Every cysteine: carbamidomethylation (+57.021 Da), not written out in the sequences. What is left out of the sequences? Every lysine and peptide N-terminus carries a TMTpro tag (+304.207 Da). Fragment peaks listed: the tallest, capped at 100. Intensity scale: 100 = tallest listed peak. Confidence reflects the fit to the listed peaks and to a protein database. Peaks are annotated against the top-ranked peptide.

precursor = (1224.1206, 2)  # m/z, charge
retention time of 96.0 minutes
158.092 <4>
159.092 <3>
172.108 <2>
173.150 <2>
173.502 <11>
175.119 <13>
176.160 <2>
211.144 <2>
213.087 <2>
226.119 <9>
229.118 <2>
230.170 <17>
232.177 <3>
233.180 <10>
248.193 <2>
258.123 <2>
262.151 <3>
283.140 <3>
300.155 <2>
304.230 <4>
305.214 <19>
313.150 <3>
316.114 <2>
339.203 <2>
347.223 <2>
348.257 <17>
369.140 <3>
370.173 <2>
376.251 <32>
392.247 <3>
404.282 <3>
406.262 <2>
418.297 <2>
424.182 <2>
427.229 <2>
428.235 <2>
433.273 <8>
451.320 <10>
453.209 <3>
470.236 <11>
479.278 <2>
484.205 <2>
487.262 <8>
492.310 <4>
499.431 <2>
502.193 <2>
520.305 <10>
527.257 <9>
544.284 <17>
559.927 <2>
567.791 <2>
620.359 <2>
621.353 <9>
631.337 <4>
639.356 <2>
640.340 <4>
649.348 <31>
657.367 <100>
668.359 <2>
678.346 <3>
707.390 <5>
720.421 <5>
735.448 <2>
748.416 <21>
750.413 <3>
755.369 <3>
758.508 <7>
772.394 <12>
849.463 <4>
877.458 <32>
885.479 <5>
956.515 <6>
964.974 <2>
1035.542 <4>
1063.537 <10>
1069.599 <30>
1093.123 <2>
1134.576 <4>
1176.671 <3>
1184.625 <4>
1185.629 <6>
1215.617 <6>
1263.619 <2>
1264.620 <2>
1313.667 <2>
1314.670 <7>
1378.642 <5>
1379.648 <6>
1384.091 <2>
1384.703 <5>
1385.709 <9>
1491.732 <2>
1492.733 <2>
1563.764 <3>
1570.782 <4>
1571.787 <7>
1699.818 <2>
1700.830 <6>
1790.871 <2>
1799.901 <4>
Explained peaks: y1 (175.119), y2 (262.151), y4 (487.262), y5 (544.284), y6 (657.367), y7 (772.394), y8 (885.479), y9 (956.515), y10 (1069.599), y11 (1184.625), y12 (1313.667), y13 (1384.703), y14 (1570.782), y15 (1699.818), b1 (376.251), b2 (433.273), b3 (520.305), b4 (649.348), b5 (748.416), b6 (877.458), b7 (1063.537), b8 (1134.576), b9 (1263.619), b10 (1378.642), b11 (1491.732), b14 (1790.871), y1-NH3 (158.092), y4-NH3 (470.236), y5-NH3 (527.257), y6-H2O (639.356), y6-NH3 (640.340), y7-NH3 (755.369), b4-H2O (631.337), a1 (348.257), a3 (492.310), a4 (621.353), a5 (720.421), a6 (849.463), a7 (1035.542), parent-NH3++ (1215.617), internal PQ (226.119), internal EV (229.118), internal WA (258.123), internal GPQ (283.140), internal DLA (300.155), internal PQS (313.150), internal AED (316.114), internal GPQS (370.173), internal WAED (502.193), W immonium (159.092), intact tag (305.214), y11 iso1 (1185.629), b9 iso1 (1264.620), b10 iso1 (1379.648), b11 iso1 (1492.733)
Call: AGSEVEWAEDLALDLGPQSR, 0.99
Modified residues: only the fixed ones | Elemental formula: C100[13C]7H168N26[15N]2O37 | Monoisotopic mass: 2446.2301 Da | Precursor error: -1.4 ppm | Explained intensity: 76% | Bond coverage: 18 of 19 | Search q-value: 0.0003 | From protein: C2CD2-like (C2cd2l, F7EUW3) | Location: 328-347 | Species: Rattus norvegicus | Residues the ladder does not order: P17-Q18

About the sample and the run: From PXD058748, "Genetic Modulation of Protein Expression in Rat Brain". The specimen is from Rattus norvegicus. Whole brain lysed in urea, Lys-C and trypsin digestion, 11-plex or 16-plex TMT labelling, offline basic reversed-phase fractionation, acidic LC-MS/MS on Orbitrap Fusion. Peptides were produced with trypsin as the protease. Acquired on Orbitrap Fusion with HCD.